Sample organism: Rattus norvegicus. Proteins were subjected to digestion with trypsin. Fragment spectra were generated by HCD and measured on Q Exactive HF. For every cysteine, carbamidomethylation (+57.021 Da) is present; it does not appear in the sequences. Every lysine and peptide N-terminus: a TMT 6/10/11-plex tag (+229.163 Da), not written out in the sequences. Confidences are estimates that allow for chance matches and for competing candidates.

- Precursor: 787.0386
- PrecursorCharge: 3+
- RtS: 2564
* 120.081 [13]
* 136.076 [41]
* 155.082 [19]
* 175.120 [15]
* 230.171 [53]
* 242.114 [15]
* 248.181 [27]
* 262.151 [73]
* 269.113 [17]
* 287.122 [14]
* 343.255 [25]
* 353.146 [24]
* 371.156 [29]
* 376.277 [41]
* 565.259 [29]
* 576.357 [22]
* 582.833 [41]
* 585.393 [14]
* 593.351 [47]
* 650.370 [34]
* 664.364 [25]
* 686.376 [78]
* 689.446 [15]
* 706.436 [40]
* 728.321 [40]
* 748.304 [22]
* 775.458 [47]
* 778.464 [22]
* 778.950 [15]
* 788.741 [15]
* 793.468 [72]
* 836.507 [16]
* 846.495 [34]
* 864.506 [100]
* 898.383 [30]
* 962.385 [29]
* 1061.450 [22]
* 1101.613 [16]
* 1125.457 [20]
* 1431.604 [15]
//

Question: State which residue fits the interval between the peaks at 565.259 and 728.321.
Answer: The interval measures 163.062 and matches tyrosine (Y), residue mass 163.063.

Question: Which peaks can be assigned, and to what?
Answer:
immonium Y 136.076
int PG 155.082
y1 175.120
cleaved tag 230.171
int PGS 242.114
y2 262.151
b1 343.255
int PGSE 371.156
y5 565.259
b3 593.351
b4 706.436
y6 728.321
y13^2 748.304
b5-18 775.458
b5 793.468
a6 836.507
b6-18 846.495
b6 864.506
y8 962.385
y9-64 1061.450
y9 1125.457
y13-64 1431.604

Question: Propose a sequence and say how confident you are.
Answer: {"LSYLSAPGSEYSM[Oxidation]YSTDSR": "99%"}

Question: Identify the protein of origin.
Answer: Tight junction protein ZO-1 (Tjp1, A0A0G2K2P5), residues 820 to 838.

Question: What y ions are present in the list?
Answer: y1, y2, y5, y6, y8, y9 and y13.

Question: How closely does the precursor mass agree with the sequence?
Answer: With a calculated m/z of 787.0369, the error comes to +2.2 ppm.